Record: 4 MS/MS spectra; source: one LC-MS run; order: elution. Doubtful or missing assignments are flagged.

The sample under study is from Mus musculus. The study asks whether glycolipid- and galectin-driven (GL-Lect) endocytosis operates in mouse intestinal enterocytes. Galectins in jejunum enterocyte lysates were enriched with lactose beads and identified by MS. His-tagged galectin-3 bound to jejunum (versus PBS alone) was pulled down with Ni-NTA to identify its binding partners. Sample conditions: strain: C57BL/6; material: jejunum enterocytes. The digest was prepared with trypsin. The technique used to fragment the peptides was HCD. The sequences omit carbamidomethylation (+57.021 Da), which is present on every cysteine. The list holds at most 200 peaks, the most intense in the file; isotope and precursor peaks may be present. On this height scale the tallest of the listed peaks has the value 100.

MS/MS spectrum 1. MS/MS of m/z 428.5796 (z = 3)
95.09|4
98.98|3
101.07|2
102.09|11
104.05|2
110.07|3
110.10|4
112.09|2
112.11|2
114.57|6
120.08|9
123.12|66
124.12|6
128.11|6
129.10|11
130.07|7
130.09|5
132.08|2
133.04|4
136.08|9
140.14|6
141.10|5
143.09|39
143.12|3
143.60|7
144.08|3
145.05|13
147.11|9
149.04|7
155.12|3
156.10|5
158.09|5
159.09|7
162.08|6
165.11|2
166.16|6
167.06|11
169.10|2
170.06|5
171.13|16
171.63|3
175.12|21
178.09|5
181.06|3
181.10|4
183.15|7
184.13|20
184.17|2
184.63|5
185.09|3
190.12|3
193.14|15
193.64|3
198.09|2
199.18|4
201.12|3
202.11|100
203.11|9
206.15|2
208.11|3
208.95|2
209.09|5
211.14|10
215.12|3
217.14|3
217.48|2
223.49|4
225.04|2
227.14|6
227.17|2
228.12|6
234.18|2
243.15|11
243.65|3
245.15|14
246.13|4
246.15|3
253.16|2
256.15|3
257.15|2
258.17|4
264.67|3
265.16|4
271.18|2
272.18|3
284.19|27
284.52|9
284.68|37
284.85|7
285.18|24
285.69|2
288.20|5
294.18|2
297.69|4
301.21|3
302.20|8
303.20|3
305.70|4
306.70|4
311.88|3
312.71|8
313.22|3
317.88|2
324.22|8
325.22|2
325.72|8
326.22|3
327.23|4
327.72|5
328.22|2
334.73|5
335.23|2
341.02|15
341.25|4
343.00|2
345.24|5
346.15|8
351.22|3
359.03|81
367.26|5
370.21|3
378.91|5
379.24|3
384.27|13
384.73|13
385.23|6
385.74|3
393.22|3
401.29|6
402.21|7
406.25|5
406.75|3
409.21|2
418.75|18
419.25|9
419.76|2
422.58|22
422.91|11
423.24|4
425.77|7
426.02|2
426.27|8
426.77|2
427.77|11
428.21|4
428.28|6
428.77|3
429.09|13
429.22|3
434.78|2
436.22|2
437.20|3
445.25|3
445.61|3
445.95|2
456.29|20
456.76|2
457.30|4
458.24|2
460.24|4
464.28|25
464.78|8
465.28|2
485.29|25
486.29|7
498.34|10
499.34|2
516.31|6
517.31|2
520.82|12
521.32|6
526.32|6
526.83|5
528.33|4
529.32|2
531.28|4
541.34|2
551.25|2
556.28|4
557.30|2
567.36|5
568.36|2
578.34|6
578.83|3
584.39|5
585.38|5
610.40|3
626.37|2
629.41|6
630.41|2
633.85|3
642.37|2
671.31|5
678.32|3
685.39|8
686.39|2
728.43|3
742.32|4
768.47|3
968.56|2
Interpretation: QDLCLRPLIR
Estimated probability: 0.90
Close rivals: none in contention
PTMs: only the fixed ones; Precursor mass error: -0.8 ppm; Explained intensity: 13%; Precursor neutral mass: 1282.717 Da
Interpreted peaks: a(1) 101.07, imm. R-17 112.09, imm. C(cam) 133.04, y(1)-17 158.09, y(1) 175.12, y(2)-17 271.18, y(2) 288.20, y(5)^2 327.72, y(5)^2 isotope 328.22, y(6)^2 384.27, y(3) 401.29, prec-18^3 422.58, prec-18^3 isotope 422.91, prec-18^3 2nd isotope 423.24, y(7)^2 464.28, y(7)^2 isotope 464.78, y(7)^2 2nd isotope 465.28, y(4) 498.34, y(4) isotope 499.34, y(8)^2 520.82, y(8)^2 isotope 521.32, y(9)^2 578.34, y(9)^2 isotope 578.83, prec^2 642.37

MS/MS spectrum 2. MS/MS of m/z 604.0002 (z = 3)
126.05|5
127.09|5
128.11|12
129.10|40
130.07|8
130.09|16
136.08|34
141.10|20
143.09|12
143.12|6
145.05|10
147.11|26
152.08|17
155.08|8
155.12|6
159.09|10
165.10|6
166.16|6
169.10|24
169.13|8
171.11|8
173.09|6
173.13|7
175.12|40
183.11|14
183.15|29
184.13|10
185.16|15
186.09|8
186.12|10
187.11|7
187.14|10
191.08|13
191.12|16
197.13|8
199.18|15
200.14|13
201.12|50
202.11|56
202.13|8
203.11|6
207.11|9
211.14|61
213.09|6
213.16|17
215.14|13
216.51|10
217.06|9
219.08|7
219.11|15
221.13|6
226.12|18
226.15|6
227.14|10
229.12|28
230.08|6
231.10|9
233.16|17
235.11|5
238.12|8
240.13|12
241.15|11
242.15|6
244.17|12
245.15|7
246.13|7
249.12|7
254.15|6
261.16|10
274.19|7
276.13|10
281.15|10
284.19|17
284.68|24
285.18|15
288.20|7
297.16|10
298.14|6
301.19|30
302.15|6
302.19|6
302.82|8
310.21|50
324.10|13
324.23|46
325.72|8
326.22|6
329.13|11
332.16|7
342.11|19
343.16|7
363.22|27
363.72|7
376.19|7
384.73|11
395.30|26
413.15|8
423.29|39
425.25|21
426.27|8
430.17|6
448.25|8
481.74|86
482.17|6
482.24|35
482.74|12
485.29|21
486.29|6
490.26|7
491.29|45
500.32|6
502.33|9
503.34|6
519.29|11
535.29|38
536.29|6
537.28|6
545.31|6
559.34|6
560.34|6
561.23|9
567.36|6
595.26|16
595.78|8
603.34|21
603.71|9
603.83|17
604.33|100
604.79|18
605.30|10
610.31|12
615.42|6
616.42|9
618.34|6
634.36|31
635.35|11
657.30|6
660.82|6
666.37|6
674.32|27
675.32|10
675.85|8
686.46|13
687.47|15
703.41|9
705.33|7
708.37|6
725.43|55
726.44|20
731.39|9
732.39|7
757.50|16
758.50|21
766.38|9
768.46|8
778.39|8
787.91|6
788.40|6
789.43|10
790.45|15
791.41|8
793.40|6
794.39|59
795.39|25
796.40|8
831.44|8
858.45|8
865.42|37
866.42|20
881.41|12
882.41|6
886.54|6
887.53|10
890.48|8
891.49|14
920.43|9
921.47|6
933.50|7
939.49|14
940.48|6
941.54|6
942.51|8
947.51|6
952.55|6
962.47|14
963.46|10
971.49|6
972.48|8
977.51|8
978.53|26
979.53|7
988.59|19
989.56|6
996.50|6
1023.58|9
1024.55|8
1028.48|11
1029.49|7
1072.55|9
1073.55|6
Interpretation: M[Oxidation]ALDNLLANLPQAKPGK
Estimated probability: 0.90
Close rivals: none in contention
PTMs: oxidation on M1; Precursor mass error: -1.7 ppm; Explained intensity: 13%; Protein match: GTPase-activating protein and VPS9 domain-containing protein 1 (Gapvd1, Q6PAR5); Taxon: Mus musculus; Precursor neutral mass: 1808.979 Da
Interpreted peaks: y(1)-18 129.10, y(1)-17 130.09, y(1) 147.11, b(2)-64 155.08, y(2)-18 186.12, y(2)-17 187.11, a(2) 191.08, b(2) 219.08, y(5)-17^2 242.15, y(3) 301.19, y(3) isotope 302.19, b(3) 332.16, y(7)^2 363.22, y(7)^2 isotope 363.72, y(5) 500.32, b(5) 561.23, b(6)-17 657.30, b(6) 674.32, b(6) isotope 675.32, y(7) 725.43, y(7) isotope 726.44, b(8) 858.45, y(9) 952.55, b(9) 972.48, y(10) 1023.58

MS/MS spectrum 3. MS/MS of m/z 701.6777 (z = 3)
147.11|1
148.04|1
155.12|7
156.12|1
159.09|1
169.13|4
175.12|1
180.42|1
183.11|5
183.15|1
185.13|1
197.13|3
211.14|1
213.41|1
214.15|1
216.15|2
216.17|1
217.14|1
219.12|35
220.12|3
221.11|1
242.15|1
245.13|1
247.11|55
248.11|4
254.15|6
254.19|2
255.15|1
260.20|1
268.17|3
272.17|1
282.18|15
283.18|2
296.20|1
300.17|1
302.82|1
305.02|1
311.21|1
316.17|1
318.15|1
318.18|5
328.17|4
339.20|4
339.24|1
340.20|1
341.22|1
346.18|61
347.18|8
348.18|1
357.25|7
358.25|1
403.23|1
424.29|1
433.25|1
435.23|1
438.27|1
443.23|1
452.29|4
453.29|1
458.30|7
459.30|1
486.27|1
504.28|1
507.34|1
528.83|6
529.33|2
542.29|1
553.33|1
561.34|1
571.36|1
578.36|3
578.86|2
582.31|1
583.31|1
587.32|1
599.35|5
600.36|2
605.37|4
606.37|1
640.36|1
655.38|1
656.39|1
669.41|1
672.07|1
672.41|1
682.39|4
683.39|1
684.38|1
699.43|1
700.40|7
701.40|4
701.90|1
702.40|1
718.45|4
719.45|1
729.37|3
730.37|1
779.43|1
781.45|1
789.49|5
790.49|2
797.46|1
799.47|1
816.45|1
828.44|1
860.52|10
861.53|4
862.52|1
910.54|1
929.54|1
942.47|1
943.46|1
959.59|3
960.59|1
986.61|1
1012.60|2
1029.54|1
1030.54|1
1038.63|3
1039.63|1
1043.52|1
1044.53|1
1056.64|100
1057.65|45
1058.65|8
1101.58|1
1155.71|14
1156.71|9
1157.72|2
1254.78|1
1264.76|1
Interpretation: QLVSSMDVAETNVFFYPR
Estimated probability: 0.60
Close rivals: anything else (prob. 0.40)
Precursor neutral mass: 2102.011 Da
Interpreted peaks: y(1) 175.12, a(2) 214.15, b(2) 242.15, y(2) 272.17, b(3) 341.22, y(3) 435.23, y(4) 582.31, y(4) isotope 583.31, y(5) 729.37, y(5) isotope 730.37, y(6) 828.44, y(7) 942.47, y(8) 1043.52, y(8) isotope 1044.53
Probably mixed in: M[Oxidation]VVPVAALFTPLK (2+, m/z 701.41): y(1) 147.11, b(2) 247.11, y(2) 260.20, b(3) 346.18, y(3) 357.25, b(4) 443.23, y(4) 458.30, y(5) 605.37, y(6) 718.45, y(7) 789.49, b(8) 797.46, y(8) 860.52, y(9) 959.59, y(10) 1056.64, y(11) 1155.71, y(12) 1254.78

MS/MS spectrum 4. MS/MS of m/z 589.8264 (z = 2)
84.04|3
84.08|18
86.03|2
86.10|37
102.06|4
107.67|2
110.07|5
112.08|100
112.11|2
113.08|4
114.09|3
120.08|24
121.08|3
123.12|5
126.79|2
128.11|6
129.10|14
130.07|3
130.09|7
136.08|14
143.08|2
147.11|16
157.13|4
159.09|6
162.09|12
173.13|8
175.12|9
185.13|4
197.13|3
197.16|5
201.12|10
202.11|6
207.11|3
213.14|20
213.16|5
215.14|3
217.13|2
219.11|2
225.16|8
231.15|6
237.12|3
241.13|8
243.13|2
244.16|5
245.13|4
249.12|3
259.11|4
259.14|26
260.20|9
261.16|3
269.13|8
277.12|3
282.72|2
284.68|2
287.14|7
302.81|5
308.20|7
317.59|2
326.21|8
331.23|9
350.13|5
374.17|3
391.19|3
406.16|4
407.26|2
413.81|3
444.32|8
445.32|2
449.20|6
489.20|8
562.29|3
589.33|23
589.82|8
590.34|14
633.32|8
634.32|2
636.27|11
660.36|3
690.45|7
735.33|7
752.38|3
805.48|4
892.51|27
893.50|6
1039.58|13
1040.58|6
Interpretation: [Acetyl]-PFSDFVLALK
Estimated probability: 0.99
Close rivals: none in contention
PTMs: acetylation on the N-terminus; Precursor mass error: -0.1 ppm; Explained intensity: 58%; Protein match: Mitochondrial chaperone BCS1 (Bcs1l, Q9CZP5); Taxon: Mus musculus; Precursor neutral mass: 1177.638 Da
Interpreted peaks: imm. K-17 84.08, imm. L/I 86.10, a(1) 112.08, a(1) isotope 113.08, imm. F 120.08, imm. F isotope 121.08, y(1)-18 129.10, y(1)-17 130.09, y(1) 147.11, internal LA-28 157.13, internal LA 185.13, internal VL 213.16, a(2) 259.14, y(2) 260.20, b(2)-18 269.13, b(2) 287.14, y(3) 331.23, internal FSD 350.13, b(3) 374.17, y(4) 444.32, y(4) isotope 445.32, internal SDFV 449.20, b(4) 489.20, prec^2 589.82, b(5) 636.27, y(6) 690.45, b(6) 735.33, y(7) 805.48, y(8) 892.51, y(9) 1039.58, y(9) isotope 1040.58